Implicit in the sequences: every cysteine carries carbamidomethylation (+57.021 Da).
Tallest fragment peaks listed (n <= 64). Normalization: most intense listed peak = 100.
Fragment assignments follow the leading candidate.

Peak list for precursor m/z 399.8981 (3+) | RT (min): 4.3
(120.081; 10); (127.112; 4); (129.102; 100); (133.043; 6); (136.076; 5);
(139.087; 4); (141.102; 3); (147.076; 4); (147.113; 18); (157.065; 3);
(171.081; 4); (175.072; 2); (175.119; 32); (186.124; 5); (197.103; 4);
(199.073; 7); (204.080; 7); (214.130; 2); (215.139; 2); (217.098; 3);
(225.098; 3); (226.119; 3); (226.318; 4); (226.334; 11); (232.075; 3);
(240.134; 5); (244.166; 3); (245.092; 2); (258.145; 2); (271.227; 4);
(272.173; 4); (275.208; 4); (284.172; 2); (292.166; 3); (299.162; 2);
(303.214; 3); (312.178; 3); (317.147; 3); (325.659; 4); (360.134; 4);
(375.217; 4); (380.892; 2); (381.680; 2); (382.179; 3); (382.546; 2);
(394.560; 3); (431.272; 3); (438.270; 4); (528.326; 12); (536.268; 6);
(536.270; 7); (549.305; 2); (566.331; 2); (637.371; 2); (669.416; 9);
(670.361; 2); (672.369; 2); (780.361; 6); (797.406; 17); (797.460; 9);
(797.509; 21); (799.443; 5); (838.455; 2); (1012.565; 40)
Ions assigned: y1 +R = 175.12; y2 +K = 303.21; y3 +Q = 431.27; y4 +P = 528.33; y7 +PSS = 799.44; y9 +GR = 1012.57; y10^3 +K = 380.89; b2 +GK = 186.12; b6^2 = 292.17; b7 +S = 670.36; b3-17 = 226.12
Sequence: GKGRPSSPQKR
Est. probability: 99%
Elemental formula: C49H88N20O15; Error: -1.1 ppm; Bonds covered: 8 of 10; Observed mass: 1196.672 Da; Order not fixed by the main ion series: G3-R4, P5-S6

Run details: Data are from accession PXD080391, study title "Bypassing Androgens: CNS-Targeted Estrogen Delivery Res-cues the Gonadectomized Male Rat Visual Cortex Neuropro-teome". Source species: Rattus norvegicus. Sample details: strain: Brown Norway; material: visual cortex. Digestion enzyme: trypsin. Spectrometer: Orbitrap Exploris 480.